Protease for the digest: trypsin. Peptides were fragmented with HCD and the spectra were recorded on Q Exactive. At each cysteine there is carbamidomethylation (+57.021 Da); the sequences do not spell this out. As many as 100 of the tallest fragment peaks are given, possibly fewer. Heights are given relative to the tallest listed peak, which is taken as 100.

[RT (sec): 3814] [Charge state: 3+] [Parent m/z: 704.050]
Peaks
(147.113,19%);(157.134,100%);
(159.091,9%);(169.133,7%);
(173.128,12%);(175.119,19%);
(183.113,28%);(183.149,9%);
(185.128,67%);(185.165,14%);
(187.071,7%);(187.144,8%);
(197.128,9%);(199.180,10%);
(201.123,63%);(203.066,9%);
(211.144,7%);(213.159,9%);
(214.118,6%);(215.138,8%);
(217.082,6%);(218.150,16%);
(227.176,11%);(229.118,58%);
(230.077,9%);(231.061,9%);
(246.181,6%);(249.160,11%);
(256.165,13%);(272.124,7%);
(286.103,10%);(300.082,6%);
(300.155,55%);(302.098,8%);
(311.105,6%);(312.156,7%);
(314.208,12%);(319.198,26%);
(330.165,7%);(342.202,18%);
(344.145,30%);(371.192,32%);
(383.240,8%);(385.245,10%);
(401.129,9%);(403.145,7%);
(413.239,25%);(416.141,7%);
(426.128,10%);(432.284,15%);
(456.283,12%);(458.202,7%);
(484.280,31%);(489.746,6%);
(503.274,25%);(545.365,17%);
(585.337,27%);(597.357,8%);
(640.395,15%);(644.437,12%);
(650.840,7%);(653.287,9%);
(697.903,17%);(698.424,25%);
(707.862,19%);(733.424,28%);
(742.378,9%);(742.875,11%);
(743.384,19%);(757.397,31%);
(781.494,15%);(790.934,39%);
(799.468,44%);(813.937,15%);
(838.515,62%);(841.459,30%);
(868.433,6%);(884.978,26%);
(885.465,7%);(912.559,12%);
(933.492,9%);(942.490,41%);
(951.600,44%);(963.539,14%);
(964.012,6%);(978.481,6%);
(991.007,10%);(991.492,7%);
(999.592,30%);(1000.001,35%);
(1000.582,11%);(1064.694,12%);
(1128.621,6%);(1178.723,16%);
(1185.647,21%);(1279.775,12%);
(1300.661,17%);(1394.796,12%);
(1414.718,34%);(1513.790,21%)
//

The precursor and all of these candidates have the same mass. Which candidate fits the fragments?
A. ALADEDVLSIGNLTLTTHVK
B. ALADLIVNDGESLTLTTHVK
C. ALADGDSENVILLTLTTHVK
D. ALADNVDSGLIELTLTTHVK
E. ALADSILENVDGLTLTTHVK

The answer is B. Totals of matched b and y ions: 11 for A, 22 for B, 11 for C, 11 for D and 11 for E.

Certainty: 0.99
Ion assignments:
157.13  a2
185.13  b2
300.16  LAD internal
799.47  y7
1414.72  y13
371.19  b4
484.28  b5
757.40  y14^2+
999.59  y9
585.34  y5
413.24  LADL internal
698.42  y6
1185.65  y11
1513.79  y14
707.86  y13^2+
147.11  y1
342.20  DLI internal
1300.66  y12
813.94  y15^2+
256.17  b3
456.28  a5
912.56  y8
383.24  y3
302.10  DGE internal
597.36  b6
650.84  y12^2+
330.17  ESL internal
416.14  NDGE internal
312.16  ESL-H2O internal
1128.62  y10
246.18  y2